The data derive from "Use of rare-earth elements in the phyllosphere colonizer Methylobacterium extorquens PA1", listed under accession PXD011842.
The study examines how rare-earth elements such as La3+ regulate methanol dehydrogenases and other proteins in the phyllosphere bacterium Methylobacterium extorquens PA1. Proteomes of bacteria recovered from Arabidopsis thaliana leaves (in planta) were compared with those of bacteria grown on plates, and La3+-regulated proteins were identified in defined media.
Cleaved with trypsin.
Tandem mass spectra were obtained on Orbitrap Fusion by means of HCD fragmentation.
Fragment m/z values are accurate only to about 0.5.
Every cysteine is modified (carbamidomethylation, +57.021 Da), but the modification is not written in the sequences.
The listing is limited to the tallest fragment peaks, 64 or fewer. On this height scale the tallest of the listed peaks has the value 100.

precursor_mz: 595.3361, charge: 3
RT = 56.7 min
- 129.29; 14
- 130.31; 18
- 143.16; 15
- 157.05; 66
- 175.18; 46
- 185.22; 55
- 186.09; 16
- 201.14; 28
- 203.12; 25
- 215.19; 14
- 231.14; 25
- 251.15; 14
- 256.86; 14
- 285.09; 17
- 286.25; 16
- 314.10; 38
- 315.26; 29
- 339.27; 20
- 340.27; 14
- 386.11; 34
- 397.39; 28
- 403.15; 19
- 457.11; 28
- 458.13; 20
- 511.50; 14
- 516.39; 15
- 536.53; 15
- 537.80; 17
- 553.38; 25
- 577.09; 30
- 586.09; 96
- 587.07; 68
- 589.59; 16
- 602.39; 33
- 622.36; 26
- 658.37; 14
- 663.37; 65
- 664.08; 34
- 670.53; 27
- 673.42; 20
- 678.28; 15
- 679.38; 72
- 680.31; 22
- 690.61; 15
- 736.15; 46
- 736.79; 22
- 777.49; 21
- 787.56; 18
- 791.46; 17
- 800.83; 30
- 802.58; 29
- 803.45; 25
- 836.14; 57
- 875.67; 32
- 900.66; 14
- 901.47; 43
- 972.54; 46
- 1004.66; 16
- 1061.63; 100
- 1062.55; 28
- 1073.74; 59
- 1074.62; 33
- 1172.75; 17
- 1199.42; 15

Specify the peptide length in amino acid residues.
Residues: 18.

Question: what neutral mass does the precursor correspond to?
Taking the proton mass 1.00728 off the m/z and then multiplying by 3 gives 1782.986 Da.

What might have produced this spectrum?
IAEIGGAVTAVEAGELKR
ID confidence: almost certain

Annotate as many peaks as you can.
157.05	a2+ or y1-H2O+
175.18	y1+
185.22	b2+
314.10	b3+
537.80	y10++
589.59	precursor-H2O+++
602.39	y5+
622.36	y12++
670.53	y14-H2O++
673.42	y6+
679.38	y14++
736.15	y15++
800.83	y16++
802.58	y7+
836.14	y17++
901.47	y8+
972.54	y9+
1073.74	y10+
1074.62	y10+ iso1
1172.75	y11+

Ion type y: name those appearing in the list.
y1, y5, y6, y7, y8, y9, y10, y11, y12, y14, y15, y16 and y17.

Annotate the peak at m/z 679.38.
It is y14++ at m/z 679.38: the last 14 residues (GGAVTAVEAGELKR), charge 2+.